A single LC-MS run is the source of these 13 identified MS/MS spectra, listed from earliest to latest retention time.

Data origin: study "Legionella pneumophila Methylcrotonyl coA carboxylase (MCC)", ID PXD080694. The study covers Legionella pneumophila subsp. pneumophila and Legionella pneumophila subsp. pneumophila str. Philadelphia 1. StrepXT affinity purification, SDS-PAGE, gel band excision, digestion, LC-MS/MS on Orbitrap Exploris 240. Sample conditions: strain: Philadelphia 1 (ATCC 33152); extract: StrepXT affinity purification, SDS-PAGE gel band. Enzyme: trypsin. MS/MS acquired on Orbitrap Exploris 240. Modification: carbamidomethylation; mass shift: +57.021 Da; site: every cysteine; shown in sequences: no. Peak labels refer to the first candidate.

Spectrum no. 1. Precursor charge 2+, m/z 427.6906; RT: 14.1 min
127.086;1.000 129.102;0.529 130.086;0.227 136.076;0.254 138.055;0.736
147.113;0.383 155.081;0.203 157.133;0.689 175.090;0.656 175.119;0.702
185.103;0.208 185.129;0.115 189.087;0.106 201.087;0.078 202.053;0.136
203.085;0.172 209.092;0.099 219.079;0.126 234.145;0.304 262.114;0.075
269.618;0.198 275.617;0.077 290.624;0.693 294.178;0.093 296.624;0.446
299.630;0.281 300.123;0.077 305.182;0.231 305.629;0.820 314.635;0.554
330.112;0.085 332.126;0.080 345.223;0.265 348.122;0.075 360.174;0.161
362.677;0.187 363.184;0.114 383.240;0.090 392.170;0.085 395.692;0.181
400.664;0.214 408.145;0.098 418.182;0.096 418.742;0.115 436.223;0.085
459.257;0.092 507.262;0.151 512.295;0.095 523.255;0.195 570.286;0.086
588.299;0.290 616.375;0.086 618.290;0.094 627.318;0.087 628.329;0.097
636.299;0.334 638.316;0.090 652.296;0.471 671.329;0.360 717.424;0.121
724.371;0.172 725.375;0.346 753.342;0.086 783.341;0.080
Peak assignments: y1 +K (147.113), y2 +S (234.145), y3 +A (305.182), y4 +M (436.223), y5 +A (507.262), y6 +E (636.299), y7 +M(+15.99) (783.341), y7²⁺ (392.170), b2 +AM(+15.99) (219.079), b3 +E (348.122), y1-H2O (129.102), y1-NH3 (130.086), y6-H2O (618.290), y7-CH4SO²⁺ (360.174), b2-CH4SO (155.081), b3-H2O (330.112), p-CH4SO²⁺ (395.692)
Candidates:
#1 AM(+15.99)EAMASK (fairly high)
PTMs: oxidation on M2
Theoretical neutral mass: 853.3674 Da
Intensity explained: 21%
Bond coverage: 7 of 7
Organism: Legionella pneumophila
Measured neutral mass: 853.367 Da

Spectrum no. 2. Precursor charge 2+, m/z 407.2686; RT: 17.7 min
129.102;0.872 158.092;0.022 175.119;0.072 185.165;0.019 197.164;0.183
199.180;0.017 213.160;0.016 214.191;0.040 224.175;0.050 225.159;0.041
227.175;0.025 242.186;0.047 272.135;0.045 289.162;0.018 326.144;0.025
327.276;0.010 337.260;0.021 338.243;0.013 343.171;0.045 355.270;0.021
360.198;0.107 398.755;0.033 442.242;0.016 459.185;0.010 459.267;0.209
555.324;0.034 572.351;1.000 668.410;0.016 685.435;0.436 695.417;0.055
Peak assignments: y1 +R (175.119), y2 +N (289.162), y3 +A (360.198), y4 +V (459.267), y5 +L (572.351), y6 +I (685.435), b2 +KI (242.186), b3 +L (355.270), y1-NH3 (158.092), y2-NH3 (272.135), y3-NH3 (343.171), y4-NH3 (442.242), y5-NH3 (555.324), y6-NH3 (668.410), b2-H2O (224.175), b2-NH3 (225.159), b3-H2O (337.260), b3-NH3 (338.243), a2 (214.191), a3 (327.276), p-NH3²⁺ (398.755), LV-CO internal (185.165), IL-CO internal (199.180), LV internal (213.160), IL internal (227.175)
Candidates:
#1 KILVANR (high)
PTMs: none
Theoretical neutral mass: 812.5232 Da
Intensity explained: 67%
Bond coverage: 6 of 6
Organism: Legionella pneumophila
Measured neutral mass: 812.523 Da

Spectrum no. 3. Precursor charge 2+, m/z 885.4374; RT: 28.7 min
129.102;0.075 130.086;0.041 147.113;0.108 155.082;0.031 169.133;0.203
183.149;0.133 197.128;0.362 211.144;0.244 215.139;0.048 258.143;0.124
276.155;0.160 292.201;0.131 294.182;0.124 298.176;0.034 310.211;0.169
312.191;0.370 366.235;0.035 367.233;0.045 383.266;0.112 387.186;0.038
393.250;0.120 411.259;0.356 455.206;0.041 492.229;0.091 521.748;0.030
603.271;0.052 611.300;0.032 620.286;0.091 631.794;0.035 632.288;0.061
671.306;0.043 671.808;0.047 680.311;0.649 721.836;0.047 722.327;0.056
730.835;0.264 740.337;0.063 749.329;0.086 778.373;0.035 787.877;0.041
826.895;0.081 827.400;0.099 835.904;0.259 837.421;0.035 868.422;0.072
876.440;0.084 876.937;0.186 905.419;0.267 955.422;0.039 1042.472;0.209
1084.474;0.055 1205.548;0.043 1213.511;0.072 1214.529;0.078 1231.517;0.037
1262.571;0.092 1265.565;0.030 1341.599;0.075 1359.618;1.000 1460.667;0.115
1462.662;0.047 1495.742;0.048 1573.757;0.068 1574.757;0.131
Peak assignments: y1 +K (147.113), y2 +E (276.155), y4 +SE (492.229), y5 +Q (620.286), y6 +E (749.329), y8 +GV (905.419), y9 +H (1042.472), y9²⁺ (521.748), y10 +Y (1205.548), y10²⁺ (603.271), y11 +G (1262.571), y12 +P (1359.618), y12²⁺ (680.311), y13 +T (1460.667), y13²⁺ (730.835), y14 +L (1573.757), y15²⁺ +P (835.904), b2 +VP (197.128), b3 +L (310.211), b4 +T (411.259), y1-H2O (129.102), y1-NH3 (130.086), y2-H2O (258.143), y3-H2O (387.186), y12-H2O (1341.599), y12-H2O²⁺ (671.306), y13-H2O²⁺ (721.836), y13-NH3²⁺ (722.327), y14-H2O²⁺ (778.373), y15-H2O²⁺ (826.895), y15-NH3²⁺ (827.400), b3-H2O (292.201), b4-H2O (393.250), a2 (169.133), a4 (383.266), p-H2O²⁺ (876.440), PG internal (155.082), PL-CO internal (183.149), PL internal (211.144), LT internal (215.139), PLT-H2O internal (294.182), PLT internal (312.191), PGYH internal (455.206), y12-H2O²⁺ iso1 (671.808)
Candidates:
#1 VPLTPGYHGVEQSEEK (high)
PTMs: none
Theoretical neutral mass: 1768.8632 Da
Intensity explained: 85%
Bond coverage: 13 of 15
Organism: Legionella pneumophila
Measured neutral mass: 1768.860 Da

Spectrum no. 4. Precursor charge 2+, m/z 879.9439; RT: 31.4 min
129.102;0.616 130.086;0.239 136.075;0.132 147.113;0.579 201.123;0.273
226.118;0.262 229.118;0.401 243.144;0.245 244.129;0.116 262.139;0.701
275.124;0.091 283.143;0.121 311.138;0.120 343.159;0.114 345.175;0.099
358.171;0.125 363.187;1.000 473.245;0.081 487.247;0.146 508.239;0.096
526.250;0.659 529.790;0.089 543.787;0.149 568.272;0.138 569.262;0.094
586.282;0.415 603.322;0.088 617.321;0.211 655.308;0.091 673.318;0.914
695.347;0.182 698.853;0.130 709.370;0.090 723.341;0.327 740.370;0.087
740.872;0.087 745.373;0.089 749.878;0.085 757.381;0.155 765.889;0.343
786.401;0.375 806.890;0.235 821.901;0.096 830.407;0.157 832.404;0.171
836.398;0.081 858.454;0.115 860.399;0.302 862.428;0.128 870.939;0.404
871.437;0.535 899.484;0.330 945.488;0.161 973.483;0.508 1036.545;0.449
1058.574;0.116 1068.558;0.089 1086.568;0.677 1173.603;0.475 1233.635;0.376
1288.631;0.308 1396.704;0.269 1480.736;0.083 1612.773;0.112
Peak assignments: y1 +K (147.113), y2 +D (262.139), y3 +T (363.187), y4 +Y (526.250), y5 +F (673.318), y6 +I (786.401), y7 +L (899.484), y8 +H (1036.545), y9 +H (1173.603), y10 +D (1288.631), y12²⁺ +NK (765.889), y13²⁺ +E (830.407), b2 +VE (229.118), b3 +N (343.159), b5 +KD (586.282), b6 +H (723.341), b7 +H (860.399), b8 +L (973.483), b8²⁺ (487.247), b9 +I (1086.568), b9²⁺ (543.787), b10 +F (1233.635), b10²⁺ (617.321), b11 +Y (1396.704), b11²⁺ (698.853), b13 +TD (1612.773), b13²⁺ (806.890), y1-H2O (129.102), y1-NH3 (130.086), y2-H2O (244.129), y3-H2O (345.175), y4-H2O (508.239), y5-H2O (655.308), y12-NH3²⁺ (757.381), y13-NH3²⁺ (821.901), b5-H2O (568.272), b9-H2O (1068.558), b12-H2O²⁺ (740.370), a2 (201.123), a6 (695.347), a7 (832.404), a8 (945.488), a9 (1058.574), p-H2O²⁺ (870.939), p-NH3²⁺ (871.437), NK internal (243.144), HH internal (275.124), FY-CO internal (283.143), FY internal (311.138), NKD internal (358.171), immonium Y (136.075), b12-H2O²⁺ iso1 (740.872)
Candidates:
#1 VENKDHHLIFYTDK (high)
PTMs: none
Theoretical neutral mass: 1757.8737 Da
Intensity explained: 92%
Bond coverage: 13 of 13
Organism: Legionella pneumophila
Measured neutral mass: 1757.873 Da

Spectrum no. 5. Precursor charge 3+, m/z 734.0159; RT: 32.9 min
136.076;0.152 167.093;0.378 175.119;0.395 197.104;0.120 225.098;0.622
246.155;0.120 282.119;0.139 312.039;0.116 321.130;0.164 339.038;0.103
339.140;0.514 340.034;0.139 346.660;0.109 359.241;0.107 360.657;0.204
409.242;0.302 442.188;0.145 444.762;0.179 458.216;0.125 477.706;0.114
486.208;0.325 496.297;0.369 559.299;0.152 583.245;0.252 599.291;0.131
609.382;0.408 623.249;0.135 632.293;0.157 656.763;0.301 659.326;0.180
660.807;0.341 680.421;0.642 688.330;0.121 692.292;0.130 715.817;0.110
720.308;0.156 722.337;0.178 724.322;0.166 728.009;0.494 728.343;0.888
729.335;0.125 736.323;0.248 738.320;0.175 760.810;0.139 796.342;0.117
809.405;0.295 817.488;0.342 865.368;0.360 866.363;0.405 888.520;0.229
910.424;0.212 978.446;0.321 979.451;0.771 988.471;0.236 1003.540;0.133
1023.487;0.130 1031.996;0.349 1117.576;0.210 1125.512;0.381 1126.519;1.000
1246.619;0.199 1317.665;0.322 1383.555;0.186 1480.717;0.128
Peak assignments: y1 +R (175.119), y2 +A (246.155), y3 +L (359.241), y4 +H (496.297), y5 +L (609.382), y6 +A (680.421), y7 +H (817.488), y7²⁺ (409.242), y8 +A (888.520), y8²⁺ (444.762), y9 +D (1003.540), y10 +N (1117.576), y10²⁺ (559.299), y11 +E (1246.619), y12 +A (1317.665), y12²⁺ (659.326), y13 +Y (1480.717), y14²⁺ +H (809.405), y16²⁺ +SD (910.424), y18²⁺ +GV (988.471), y19²⁺ +S (1031.996), y19³⁺ (688.330), b2 +HS (225.098), b3 +G (282.119), b6 +VSD (583.245), b7 +H (720.308), b7²⁺ (360.657), b8²⁺ +Y (442.188), b9²⁺ +A (477.706), b12²⁺ +END (656.763), b13 +A (1383.555), b14²⁺ +H (760.810), y19-NH3²⁺ (1023.487), b8-H2O (865.368), a2 (197.104), p-H2O³⁺ (728.009), p-NH3³⁺ (728.343), immonium Y (136.076)
Candidates:
#1 HSGVSDHYAENDAHALHLAR (high)
PTMs: none
Theoretical neutral mass: 2199.0206 Da
Intensity explained: 59%
Bond coverage: 18 of 19
Organism: Legionella pneumophila
Measured neutral mass: 2199.026 Da

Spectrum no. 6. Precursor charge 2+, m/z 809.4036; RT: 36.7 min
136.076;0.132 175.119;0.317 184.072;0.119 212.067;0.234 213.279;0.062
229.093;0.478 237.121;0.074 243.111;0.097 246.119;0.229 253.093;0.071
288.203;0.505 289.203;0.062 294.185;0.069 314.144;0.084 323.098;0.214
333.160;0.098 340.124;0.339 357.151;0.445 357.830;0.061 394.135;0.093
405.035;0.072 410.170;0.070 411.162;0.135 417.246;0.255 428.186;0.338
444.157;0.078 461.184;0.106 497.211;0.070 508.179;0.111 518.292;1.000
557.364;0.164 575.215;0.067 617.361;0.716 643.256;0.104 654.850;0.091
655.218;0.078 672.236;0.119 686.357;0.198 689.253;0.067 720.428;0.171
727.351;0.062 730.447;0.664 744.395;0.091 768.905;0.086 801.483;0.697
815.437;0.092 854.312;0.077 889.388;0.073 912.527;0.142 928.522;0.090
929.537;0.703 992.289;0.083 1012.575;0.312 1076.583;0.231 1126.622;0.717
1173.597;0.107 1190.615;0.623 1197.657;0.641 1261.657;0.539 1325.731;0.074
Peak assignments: y1 +R (175.119), y2 +L (288.203), y5 +ITD (617.361), y6 +L (730.447), y7 +A (801.483), y8 +Q (929.537), y9 +M(+15.99) (1076.583), y10 +N (1190.615), y11 +A (1261.657), b2 +NN (229.093), b3 +Q (357.151), b4 +A (428.186), y9-CH4SO (1012.575), y10-CH4SO (1126.622), y10-NH3 (1173.597), y11-CH4SO (1197.657), y12-H2O²⁺ (686.357), b2-NH3 (212.067), b3-NH3 (340.124), b4-NH3 (411.162), b6-NH3 (672.236), NQ internal (243.111), NQA internal (314.144), QANM(+15.99) internal (461.184)
Candidates:
#1 NNQANM(+15.99)QALITDLR (high)
PTMs: oxidation on M6
Theoretical neutral mass: 1616.7941 Da
Intensity explained: 67%
Bond coverage: 10 of 13
Measured neutral mass: 1616.793 Da

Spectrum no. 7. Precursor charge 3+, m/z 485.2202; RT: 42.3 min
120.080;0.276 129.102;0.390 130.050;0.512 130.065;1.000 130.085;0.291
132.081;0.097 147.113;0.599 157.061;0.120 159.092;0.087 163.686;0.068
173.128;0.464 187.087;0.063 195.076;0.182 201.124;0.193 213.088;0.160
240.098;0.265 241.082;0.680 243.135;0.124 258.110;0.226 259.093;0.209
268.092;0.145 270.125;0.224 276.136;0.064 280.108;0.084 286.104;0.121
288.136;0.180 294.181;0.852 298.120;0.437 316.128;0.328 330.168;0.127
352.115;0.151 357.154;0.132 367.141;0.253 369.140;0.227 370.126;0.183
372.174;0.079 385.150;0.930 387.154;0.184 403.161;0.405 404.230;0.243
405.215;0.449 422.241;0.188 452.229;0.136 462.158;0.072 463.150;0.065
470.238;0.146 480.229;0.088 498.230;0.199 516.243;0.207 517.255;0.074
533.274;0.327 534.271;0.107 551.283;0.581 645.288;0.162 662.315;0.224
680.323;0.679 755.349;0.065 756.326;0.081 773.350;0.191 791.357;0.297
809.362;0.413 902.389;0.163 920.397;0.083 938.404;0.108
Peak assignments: y1 +K (147.113), y2 +F (294.181), y3 +Q (422.241), y4 +E (551.283), y5 +E (680.323), y6 +E (809.362), y7 +E (938.404), b2 +EW (316.128), b3 +S (403.161), b4 +L (516.243), b5 +E (645.288), y1-H2O (129.102), y1-NH3 (130.085), y3-H2O (404.230), y3-NH3 (405.215), y4-H2O (533.274), y5-H2O (662.315), y6-H2O (791.357), y7-H2O (920.397), b2-H2O (298.120), b3-H2O (385.150), b4-H2O (498.230), b6-H2O (756.326), a2 (288.136), SL-CO internal (173.128), SL internal (201.124), EQ-H2O internal (240.098), EE-H2O internal (241.082), LE internal (243.135), EQ internal (258.110), EE internal (259.093), QF internal (276.136), LEE internal (372.174), immonium F (120.080), immonium W (159.092)
Candidates:
#1 EWSLEEEEQFK (high)
PTMs: none
Theoretical neutral mass: 1452.6409 Da
Intensity explained: 69%
Bond coverage: 9 of 10
Organism: Legionella pneumophila
Measured neutral mass: 1452.639 Da

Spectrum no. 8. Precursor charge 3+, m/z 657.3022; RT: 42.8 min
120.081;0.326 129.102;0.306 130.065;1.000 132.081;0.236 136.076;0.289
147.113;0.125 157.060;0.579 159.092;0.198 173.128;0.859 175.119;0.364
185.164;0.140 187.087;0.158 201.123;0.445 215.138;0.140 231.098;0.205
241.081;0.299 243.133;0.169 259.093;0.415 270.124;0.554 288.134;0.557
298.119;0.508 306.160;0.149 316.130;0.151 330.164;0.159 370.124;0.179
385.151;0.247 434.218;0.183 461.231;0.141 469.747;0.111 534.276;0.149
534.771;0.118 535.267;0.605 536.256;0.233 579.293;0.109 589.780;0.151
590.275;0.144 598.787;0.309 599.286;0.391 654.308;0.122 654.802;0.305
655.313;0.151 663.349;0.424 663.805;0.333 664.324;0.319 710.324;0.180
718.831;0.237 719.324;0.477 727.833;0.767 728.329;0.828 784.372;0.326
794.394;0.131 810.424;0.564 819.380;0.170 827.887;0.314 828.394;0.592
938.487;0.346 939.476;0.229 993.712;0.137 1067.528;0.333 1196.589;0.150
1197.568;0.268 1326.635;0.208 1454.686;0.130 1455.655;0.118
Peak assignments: y1 +R (175.119), y2 +M (306.160), y3 +Q (434.218), y4 +T (535.267), y5 +K (663.349), y6 +F (810.424), y7 +Q (938.487), y7²⁺ (469.747), y8 +E (1067.528), y8²⁺ (534.276), y9 +E (1196.589), y9²⁺ (598.787), y11 +EE (1454.686), y11²⁺ (727.833), y12²⁺ +L (784.372), y13²⁺ +S (827.887), b2 +EW (316.130), y7-NH3²⁺ (461.231), y9-H2O²⁺ (589.780), y9-NH3²⁺ (590.275), y10-H2O²⁺ (654.308), y10-NH3²⁺ (654.802), y11-H2O²⁺ (718.831), y11-NH3²⁺ (719.324), y13-NH3²⁺ (819.380), b2-H2O (298.119), b3-H2O (385.151), a2 (288.134), SL-CO internal (173.128), SL internal (201.123), LE-CO internal (215.138), EE-CO internal (231.098), EE-H2O internal (241.081), LE internal (243.133), EE internal (259.093), SLE internal (330.164), immonium F (120.081), immonium W (159.092), y9²⁺ iso1 (599.286), y11²⁺ iso1 (728.329), y13²⁺ iso1 (828.394)
Candidates:
#1 EWSLEEEEQFKTQMR (high)
PTMs: none
Theoretical neutral mass: 1968.8887 Da
Intensity explained: 69%
Bond coverage: 12 of 14
Organism: Legionella pneumophila
Measured neutral mass: 1968.885 Da

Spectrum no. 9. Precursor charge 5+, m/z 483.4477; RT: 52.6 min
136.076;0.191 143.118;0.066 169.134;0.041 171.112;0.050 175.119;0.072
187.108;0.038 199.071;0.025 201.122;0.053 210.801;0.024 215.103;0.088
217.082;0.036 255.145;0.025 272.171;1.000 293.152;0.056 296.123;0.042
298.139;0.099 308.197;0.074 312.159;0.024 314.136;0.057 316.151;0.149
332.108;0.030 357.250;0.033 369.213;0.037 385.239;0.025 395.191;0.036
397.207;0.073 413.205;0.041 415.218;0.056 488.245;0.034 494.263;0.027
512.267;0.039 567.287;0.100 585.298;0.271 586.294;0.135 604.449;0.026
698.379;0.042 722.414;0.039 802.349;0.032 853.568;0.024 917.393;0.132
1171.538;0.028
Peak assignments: y1 +R (175.119), y2 +P (272.171), y4 +TD (488.245), y5 +P (585.298), y5²⁺ (293.152), y6 +I (698.379), b2 +VD (215.103), b3 +T (316.151), b4 +V (415.218), b5 +P (512.267), b7 +PL (722.414), y2-NH3 (255.145), y5-H2O (567.287), b3-H2O (298.139), b4-H2O (397.207), b5-H2O (494.263), a2 (187.108), GI-CO internal (143.118), GI internal (171.112), DT-H2O internal (199.071), TV internal (201.122), DT internal (217.082), PTD-H2O internal (296.123), PPL internal (308.197), PTD internal (314.136), DSE internal (332.108), DTVP internal (413.205), immonium Y (136.076)
Candidates:
#1 VDTVPPLYDSEDLTGIIPTDPR (fairly high)
PTMs: none
Theoretical neutral mass: 2412.2060 Da
Intensity explained: 83%
Bond coverage: 10 of 21
Organism: Legionella pneumophila
Measured neutral mass: 2412.202 Da

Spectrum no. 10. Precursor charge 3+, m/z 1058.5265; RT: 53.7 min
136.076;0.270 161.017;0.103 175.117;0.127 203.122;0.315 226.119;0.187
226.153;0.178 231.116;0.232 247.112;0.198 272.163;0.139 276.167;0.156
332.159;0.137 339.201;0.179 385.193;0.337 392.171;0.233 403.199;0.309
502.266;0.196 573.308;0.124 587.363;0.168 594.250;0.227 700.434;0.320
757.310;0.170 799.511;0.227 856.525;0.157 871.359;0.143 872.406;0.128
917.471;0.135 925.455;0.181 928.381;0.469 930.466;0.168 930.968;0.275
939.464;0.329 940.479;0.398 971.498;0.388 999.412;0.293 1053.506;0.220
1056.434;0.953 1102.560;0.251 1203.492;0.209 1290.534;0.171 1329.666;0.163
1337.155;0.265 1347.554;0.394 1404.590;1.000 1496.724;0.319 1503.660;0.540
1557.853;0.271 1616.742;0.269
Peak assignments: y1 +R (175.117), y3 +CG (392.171), y5 +AM (594.250), y6 +Y (757.310), y7 +N (871.359), y8 +G (928.381), y9 +A (999.412), y10 +G (1056.434), y11 +F (1203.492), y12 +S (1290.534), y13 +G (1347.554), y14 +G (1404.590), y15 +V (1503.660), y16 +I (1616.742), y20²⁺ (1053.506), b2 +MV (231.116), b3 +T (332.159), b4 +A (403.199), b5 +V (502.266), b6 +A (573.308), b10 (971.498), b15 (1557.853), b4-H2O (385.193), a2 (203.122), PK internal (226.153), VTA internal (272.163), PKFTII internal (700.434), immonium Y (136.076)
Candidates:
#1 MVTAVANANVPKFTIIVGGSFGAGNYAMCGR (high)
PTMs: only the fixed ones
Theoretical neutral mass: 3172.5620 Da
Intensity explained: 68%
Bond coverage: 21 of 30
Organism: Legionella pneumophila
Measured neutral mass: 3172.558 Da

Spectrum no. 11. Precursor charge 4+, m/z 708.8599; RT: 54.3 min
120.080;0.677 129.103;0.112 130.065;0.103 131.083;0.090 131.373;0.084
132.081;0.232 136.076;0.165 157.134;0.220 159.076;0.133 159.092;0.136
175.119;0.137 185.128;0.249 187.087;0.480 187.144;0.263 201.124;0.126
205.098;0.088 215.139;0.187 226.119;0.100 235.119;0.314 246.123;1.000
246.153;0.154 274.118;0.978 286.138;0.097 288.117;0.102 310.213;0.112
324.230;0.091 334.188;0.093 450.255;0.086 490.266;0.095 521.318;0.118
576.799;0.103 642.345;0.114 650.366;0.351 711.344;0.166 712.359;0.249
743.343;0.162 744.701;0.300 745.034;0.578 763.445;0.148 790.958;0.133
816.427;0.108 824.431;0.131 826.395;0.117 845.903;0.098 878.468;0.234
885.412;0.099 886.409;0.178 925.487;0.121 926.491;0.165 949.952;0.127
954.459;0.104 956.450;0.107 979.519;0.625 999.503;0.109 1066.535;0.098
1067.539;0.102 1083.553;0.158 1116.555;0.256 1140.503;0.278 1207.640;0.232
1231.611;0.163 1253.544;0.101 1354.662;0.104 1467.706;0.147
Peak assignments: y4 (521.318), y5 +E (650.366), y6 +L (763.445), y7 +D (878.468), y8 +T (979.519), y8²⁺ (490.266), y10 +DI (1207.640), y16²⁺ (949.952), y17²⁺ +V (999.503), y18³⁺ +H (712.359), y19²⁺ +P (1116.555), y19³⁺ (744.701), b2 +SW (274.118), y1-H2O (129.103), y14-H2O²⁺ (826.395), a2 (246.123), IT-CO internal (187.144), VT internal (201.124), IT internal (215.139), PH internal (235.119), PHV internal (334.188), immonium F (120.080), immonium W (159.092), y19³⁺ iso1 (745.034)
Candidates:
#1 SWITIPHVTQFDEADITDLEAFRK (fairly high)
PTMs: none
Theoretical neutral mass: 2831.4130 Da
Intensity explained: 57%
Bond coverage: 11 of 23
Organism: Legionella pneumophila
Measured neutral mass: 2831.410 Da

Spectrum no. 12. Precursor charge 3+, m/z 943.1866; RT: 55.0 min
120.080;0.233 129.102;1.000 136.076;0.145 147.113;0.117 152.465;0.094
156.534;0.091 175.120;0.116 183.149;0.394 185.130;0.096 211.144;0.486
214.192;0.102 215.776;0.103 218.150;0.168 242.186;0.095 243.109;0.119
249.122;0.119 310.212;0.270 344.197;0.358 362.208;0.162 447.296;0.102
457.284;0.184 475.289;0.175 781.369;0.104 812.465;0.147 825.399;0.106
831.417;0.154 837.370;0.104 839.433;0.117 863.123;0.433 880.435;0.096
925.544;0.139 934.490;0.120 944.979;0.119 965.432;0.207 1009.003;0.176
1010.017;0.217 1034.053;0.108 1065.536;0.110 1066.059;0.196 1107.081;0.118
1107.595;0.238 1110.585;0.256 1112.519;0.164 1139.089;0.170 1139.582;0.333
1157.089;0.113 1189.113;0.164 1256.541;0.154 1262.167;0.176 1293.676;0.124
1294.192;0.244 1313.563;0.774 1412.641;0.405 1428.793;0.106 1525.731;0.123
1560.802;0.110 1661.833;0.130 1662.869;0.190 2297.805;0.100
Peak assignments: y1 +K (147.113), y2 +A (218.150), y5 +SGI (475.289), y11 (1110.585), y15 (1560.802), y16 +T (1661.833), y16²⁺ (831.417), y18²⁺ +NI (944.979), y19²⁺ +Q (1009.003), y20²⁺ +L (1065.536), y21²⁺ +F (1139.089), y24²⁺ +PLV (1293.676), b2 +KI (242.186), y1-H2O (129.102), y5-H2O (457.284), y21-CH4SO²⁺ (1107.081), a2 (214.192), PLV internal (310.212), immonium F (120.080), immonium Y (136.076), y21²⁺ iso1 (1139.582)
Candidates:
#1 KIPLVFLQNITGFM(+15.99)VGSKYEASGIAK (fairly high)
PTMs: oxidation on M14
Theoretical neutral mass: 2826.5354 Da
Intensity explained: 37%
Bond coverage: 11 of 25
Organism: Legionella pneumophila
Measured neutral mass: 2826.538 Da

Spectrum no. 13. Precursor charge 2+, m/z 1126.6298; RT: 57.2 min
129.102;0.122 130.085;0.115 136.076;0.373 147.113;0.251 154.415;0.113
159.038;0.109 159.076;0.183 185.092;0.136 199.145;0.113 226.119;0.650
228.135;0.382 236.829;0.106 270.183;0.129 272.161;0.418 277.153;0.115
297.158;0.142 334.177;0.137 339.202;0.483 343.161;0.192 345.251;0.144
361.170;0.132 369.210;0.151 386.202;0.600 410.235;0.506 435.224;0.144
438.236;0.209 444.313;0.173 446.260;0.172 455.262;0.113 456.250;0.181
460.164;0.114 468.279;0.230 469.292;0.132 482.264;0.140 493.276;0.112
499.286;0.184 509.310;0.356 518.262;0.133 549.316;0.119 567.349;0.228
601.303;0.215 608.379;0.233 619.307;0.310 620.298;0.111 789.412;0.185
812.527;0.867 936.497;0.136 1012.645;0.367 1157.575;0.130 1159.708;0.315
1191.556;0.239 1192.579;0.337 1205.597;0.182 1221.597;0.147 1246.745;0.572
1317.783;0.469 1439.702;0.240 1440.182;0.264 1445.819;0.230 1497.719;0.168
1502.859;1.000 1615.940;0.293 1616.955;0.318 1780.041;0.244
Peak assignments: y1 +K (147.113), y3 +VV (345.251), y4 +V (444.313), y8 (812.527), y10 +SL (1012.645), y11 +F (1159.708), y12 +S (1246.745), y13 +A (1317.783), y14 +Q (1445.819), y15 +G (1502.859), y16 +L (1615.940), b4 (361.170), y1-H2O (129.102), y1-NH3 (130.085), b2-H2O (185.092), b4-H2O (343.161), b5-H2O (456.250), b6-H2O (619.307), b8-H2O (789.412), AVV internal (270.183), TGL internal (272.161), GLY internal (334.177), TGLY internal (435.224), PSLAV internal (468.279), PSLAVV internal (567.349), immonium Y (136.076), y16 iso1 (1616.955)
Candidates:
#1 TTTGLYLGQASFSLPSLAVVVK (high)
PTMs: none
Theoretical neutral mass: 2251.2464 Da
Intensity explained: 50%
Bond coverage: 12 of 21
Organism: Legionella pneumophila
Measured neutral mass: 2251.245 Da